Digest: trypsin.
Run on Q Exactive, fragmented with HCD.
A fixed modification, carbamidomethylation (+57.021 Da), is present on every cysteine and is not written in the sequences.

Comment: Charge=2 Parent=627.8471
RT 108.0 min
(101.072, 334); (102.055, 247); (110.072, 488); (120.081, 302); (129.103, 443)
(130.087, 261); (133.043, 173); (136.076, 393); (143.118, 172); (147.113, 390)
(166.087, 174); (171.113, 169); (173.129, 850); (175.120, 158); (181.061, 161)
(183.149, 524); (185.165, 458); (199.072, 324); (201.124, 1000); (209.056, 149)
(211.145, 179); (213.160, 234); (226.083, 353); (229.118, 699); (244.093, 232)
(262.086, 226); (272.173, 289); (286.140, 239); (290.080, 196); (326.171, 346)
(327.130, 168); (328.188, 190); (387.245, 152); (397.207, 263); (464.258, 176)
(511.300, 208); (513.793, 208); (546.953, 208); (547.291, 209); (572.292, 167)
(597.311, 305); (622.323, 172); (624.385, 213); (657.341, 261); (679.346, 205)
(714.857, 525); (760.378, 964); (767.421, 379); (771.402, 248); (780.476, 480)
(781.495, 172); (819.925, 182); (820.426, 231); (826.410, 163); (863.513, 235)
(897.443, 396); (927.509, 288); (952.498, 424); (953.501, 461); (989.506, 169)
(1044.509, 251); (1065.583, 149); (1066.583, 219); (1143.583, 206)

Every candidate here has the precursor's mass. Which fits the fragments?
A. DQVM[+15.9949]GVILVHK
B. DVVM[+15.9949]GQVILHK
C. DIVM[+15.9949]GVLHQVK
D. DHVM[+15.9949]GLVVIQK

Answer: C
Matched fragment ions of the b and y series: 2 for A, 1 for B, 9 for C and 1 for D.

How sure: 99%
Fragment assignments: immonium Q 101.07, immonium H 110.07, y1-H2O 129.10, y1-NH3 130.09, y1 147.11, a2 201.12, b2 229.12, b3 328.19, y8(2+) 464.26, y4 511.30, y9(2+) 513.79, y5 624.39, y7 780.48, y8-CH4SO 863.51, y8 927.51